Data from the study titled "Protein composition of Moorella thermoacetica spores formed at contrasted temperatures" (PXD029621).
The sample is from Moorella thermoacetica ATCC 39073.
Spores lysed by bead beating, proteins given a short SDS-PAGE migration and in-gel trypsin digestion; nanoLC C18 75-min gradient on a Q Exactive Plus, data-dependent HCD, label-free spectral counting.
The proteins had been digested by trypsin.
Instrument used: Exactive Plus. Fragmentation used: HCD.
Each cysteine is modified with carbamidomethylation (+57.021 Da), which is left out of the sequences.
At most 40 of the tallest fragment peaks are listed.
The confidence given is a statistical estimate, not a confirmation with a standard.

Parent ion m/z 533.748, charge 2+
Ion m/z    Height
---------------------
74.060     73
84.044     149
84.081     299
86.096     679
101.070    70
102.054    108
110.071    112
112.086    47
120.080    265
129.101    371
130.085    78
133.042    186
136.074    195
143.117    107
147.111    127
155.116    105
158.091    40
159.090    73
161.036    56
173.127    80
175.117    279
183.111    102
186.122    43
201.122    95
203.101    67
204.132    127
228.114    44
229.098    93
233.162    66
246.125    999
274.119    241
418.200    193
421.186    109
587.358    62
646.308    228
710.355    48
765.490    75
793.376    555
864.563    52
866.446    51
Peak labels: immonium E-18 (84.044); immonium L/I (86.096); immonium E (102.054); immonium R-17 (112.086); immonium F (120.080); a1 (133.042); y1-17 (158.091); y1 (175.117); a2 (246.125); b2 (274.119); y3 (418.200); b3 (421.186); y5 (646.308); y6 (793.376)
Peptide matches:
- CLFIDNER (prob. 0.85)
- anything else (prob. 0.15)
Mods: only the fixed ones
Elemental formula: C45H71N13O15S
Calculated mass: 1065.4913 Da
Matched intensity: 60%
Cleavages seen: 4 of 7
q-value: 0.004
Precursor neutral mass: 1065.481 Da
Residues whose order the peaks leave open: C1-L2, I4-D5, N6-E7